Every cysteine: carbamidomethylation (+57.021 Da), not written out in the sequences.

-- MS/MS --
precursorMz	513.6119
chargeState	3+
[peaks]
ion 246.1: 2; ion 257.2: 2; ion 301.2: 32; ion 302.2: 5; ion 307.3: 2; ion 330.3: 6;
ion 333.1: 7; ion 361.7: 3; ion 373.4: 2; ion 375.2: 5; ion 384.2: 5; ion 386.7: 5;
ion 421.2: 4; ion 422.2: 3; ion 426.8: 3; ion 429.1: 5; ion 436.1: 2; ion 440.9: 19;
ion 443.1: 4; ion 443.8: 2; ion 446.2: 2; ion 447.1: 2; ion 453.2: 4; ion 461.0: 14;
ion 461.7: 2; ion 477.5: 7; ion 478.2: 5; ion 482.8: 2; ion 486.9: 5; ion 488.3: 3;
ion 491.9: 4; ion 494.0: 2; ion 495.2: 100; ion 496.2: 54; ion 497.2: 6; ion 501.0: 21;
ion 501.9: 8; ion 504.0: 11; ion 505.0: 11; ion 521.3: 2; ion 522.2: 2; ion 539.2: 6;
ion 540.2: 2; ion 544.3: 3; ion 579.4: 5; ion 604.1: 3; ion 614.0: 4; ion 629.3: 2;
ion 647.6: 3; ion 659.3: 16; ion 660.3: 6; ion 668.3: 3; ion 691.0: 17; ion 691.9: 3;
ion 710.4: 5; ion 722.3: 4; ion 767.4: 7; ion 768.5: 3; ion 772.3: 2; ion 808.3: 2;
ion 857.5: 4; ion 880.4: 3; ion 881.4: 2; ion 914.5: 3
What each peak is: 246.1 is y2; 333.1 is y3; 496.2 is y4; 659.3 is y5; 501.0 is y8++; 691.0 is y12++; 539.2 is b6; 668.3 is b7; 767.4 is b8; 880.4 is b9; 440.9 is b9++; 497.2 is y4 isotope; 540.2 is b6 isotope; 660.3 is y5 isotope; 768.5 is b8 isotope; 881.4 is b9 isotope
Best hit: SAPLAVEVLYYSAR (secure, 99%)
Molecular formula: C71H111N17O21
Calculated monoisotopic mass: 1537.8140 Da
Precursor error: -0.1 ppm
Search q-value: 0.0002
From protein: Uncharacterized protein (CHLRE_09g392579v5, A8J070)
Residues: 580-593
Organism: Chlamydomonas reinhardtii
Observed mass: 1537.814 Da

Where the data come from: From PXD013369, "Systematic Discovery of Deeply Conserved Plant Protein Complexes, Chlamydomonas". Sample organism: Chlamydomonas reinhardtii. Experimental condition: run type: fraction series; strain: UTEX 2337 (cell wall-less); material: whole cells; extract: nuclear extract (CelLytic PN kit); method: size exclusion fractionation (BioSep-SEC-s4000), Orbitrap Fusion; fraction: 14. Enzymatic digestion was performed using trypsin. Fragments were measured at unit resolution, so match them within 0.5 m/z.